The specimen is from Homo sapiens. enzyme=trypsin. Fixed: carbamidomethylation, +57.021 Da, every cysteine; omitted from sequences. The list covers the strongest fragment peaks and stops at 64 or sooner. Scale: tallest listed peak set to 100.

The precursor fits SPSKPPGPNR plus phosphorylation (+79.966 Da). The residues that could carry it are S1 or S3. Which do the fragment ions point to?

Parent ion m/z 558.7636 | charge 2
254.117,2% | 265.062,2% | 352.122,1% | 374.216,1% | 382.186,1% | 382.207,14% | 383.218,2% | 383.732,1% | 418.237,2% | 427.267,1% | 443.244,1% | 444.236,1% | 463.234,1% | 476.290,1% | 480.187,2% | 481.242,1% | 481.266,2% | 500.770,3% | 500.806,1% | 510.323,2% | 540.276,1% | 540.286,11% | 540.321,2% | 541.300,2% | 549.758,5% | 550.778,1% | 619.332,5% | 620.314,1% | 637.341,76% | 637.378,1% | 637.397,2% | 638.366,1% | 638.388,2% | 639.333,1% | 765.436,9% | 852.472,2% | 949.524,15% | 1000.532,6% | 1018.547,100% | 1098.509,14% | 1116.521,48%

The modification is on S1: S(+79.97)PSKPPGPNR. The evidence from b2 at 265.062, y8 at 852.472 and y9 at 949.524 fits S1 and not S3.

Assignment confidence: 0.99
Peak assignments: 254.117 is b3-H3PO4, 265.062 is b2, 382.207 is b4-H3PO4, 383.218 is y7++, 443.244 is y4, 463.234 is int(PPGPN), 480.187 is b4, 540.286 is y5, 549.758 is precursor-H2O++, 620.314 is y6-NH3, 637.341 is y6, 765.436 is y7, 852.472 is y8, 949.524 is y9, 1116.521 is precursor